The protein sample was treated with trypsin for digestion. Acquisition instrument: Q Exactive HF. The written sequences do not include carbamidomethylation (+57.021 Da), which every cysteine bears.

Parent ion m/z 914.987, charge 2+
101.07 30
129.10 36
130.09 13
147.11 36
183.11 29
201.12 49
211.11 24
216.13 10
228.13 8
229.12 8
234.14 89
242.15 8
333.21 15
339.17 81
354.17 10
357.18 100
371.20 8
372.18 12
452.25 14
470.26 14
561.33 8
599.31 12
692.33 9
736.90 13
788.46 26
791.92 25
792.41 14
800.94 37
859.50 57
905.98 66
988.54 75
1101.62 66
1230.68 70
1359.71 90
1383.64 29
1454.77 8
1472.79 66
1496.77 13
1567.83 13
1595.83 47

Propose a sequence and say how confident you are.
EVQLEELEAARDLVSK - firm

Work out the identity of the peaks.
147.11 (y1+); 234.14 (y2+); 333.21 (y3+); 561.33 (y5+); 788.46 (y7+); 859.50 (y8+); 988.54 (y9+); 1101.62 (y10+); 1230.68 (y11+); 1359.71 (y12+); 1472.79 (y13+); 736.90 (y13++); 800.94 (y14++); 229.12 (b2+); 357.18 (b3+); 470.26 (b4+); 599.31 (b5+); 692.33 (b12++); 1496.77 (b13+); 1595.83 (b14+); 129.10 (y1-H2O+); 130.09 (y1-NH3+); 216.13 (y2-H2O+); 1454.77 (y13-H2O+); 791.92 (y14-H2O++); 792.41 (y14-NH3++); 211.11 (b2-H2O+); 339.17 (b3-H2O+); 452.25 (b4-H2O+); 201.12 (a2+); 1567.83 (a14+); 905.98 (p-H2O++); 228.13 (VQ internal); 242.15 (QL internal); 354.17 (LEE-H2O internal); 372.18 (LEE internal); 101.07 (Imm-Q)

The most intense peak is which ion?
That peak, m/z 357.18, is b3+: the first 3 residues (EVQ), charge 1+.

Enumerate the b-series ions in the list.
b2, b3, b4, b5, b12, b13 and b14.